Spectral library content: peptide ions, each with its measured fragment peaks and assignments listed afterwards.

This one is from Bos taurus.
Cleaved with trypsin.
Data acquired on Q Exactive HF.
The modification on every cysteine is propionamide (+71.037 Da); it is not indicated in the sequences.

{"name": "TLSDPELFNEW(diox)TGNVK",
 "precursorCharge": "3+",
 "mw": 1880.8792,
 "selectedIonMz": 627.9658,
 "Mz": [130.087,136.076,143.082,147.113,166.090,171.148,175.119,183.149,187.108,187.144,199.143,201.122,211.143,215.138,226.118,227.102,233.165,234.122,244.092,246.182,254.149,261.154,280.165,298.176,299.171,303.558,315.169,340.186,354.500,360.224,409.213,472.213,480.258,518.294,542.252,551.293,597.331,643.293,710.418,719.309,736.353,738.374,756.373,767.382,772.365,778.415,865.401,939.635,960.444,962.431,964.462,979.448,1057.512,1156.586,1170.563,1172.569],
 "abundance": [17,26,13,25,12,16,49,41,21,90,17,20,22,23,15,40,15,15,19,13,12,18,21,16,20,17,16,36,16,15,18,13,33,20,16,100,31,25,30,18,19,23,28,16,58,16,22,23,27,21,18,47,26,24,16,18],
 "assignment": ["y1-NH3","","","y1","","","","","","a2","","","","b2","","","","","","y2","","","","","","","","internal-PEL","","y3","","","","y5","","","","b6","","","y6","b7-H2O","b7","","","","y7","","","y8-NH3","","y8","","","",""]}
How sure: probable, 90%

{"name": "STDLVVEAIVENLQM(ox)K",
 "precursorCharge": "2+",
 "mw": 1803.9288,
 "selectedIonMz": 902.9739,
 "Mz": [129.102,130.086,136.076,147.113,171.075,175.119,183.149,185.093,187.108,199.180,200.140,201.123,213.159,215.138,228.133,229.118,286.103,294.149,298.104,298.139,300.156,303.573,304.112,312.227,328.186,389.202,404.198,405.182,417.196,422.203,427.256,488.268,498.252,512.265,516.265,535.289,649.324,655.343,682.381,708.343,714.377,716.336,744.366,778.376,788.342,813.437,815.412,818.449,877.441,879.460,926.524,928.461,932.535,990.526,991.505,997.565,1061.560,1126.604,1190.610,1191.597,1203.649,1225.675,1289.669,1309.673],
 "abundance": [24,14,30,13,10,23,26,10,9,9,11,22,21,13,13,31,14,18,13,10,11,13,100,10,23,30,15,12,70,17,10,20,22,10,31,12,23,10,12,9,14,12,9,30,12,20,12,11,35,9,23,11,16,30,13,12,33,23,37,18,10,23,37,10],
 "assignment": ["y1-H2O","y1-NH3","","y1","b2-H2O","","","","","","internal-NL-CO","internal-DL-CO","internal-LV","","internal-NL","internal-DL","b3-H2O","y2","","","internal-VEA","","b3","internal-LVV","internal-DLV","a4","y3-H2O","y3-NH3","b4","y3","internal-DLVV","a5","b5-H2O","","b5","y4","y5","","","","y6-CH4SO","","b7","y6","","","b8","","y7","","y8-CH4SO","","","y8","","y9-CH4SO","y9","y10-CH4SO","y10","","","y11-CH4SO","y11",""]}
How sure: secure, 99%